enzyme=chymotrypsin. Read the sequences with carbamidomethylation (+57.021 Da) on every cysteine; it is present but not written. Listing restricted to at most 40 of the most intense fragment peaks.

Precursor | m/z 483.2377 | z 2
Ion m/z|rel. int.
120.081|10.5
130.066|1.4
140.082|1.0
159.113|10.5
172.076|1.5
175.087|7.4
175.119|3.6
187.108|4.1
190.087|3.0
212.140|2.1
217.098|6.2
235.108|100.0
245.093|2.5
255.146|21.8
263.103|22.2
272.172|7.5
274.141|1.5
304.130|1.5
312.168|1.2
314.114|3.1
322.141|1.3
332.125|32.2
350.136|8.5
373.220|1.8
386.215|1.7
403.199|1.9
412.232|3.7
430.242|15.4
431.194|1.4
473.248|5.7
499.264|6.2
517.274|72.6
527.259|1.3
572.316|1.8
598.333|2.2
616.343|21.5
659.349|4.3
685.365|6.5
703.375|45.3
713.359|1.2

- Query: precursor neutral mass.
  With 1.00728 as the proton mass, (m/z − 1.00728) × 2 = 964.461 Da.

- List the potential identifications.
  #1 DFSVSGTPR	99%

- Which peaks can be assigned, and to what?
  175.119 -> y1, 272.172 -> y2, 373.220 -> y3, 430.242 -> y4, 517.274 -> y5, 616.343 -> y6, 703.375 -> y7, 263.103 -> b2, 350.136 -> b3, 255.146 -> y2-NH3, 412.232 -> y4-H2O, 499.264 -> y5-H2O, 598.333 -> y6-H2O, 685.365 -> y7-H2O, 245.093 -> b2-H2O, 332.125 -> b3-H2O, 431.194 -> b4-H2O, 235.108 -> a2, 322.141 -> a3, 159.113 -> int. SV-CO, 187.108 -> int. SV, 274.141 -> int. SVS, 120.081 -> immonium F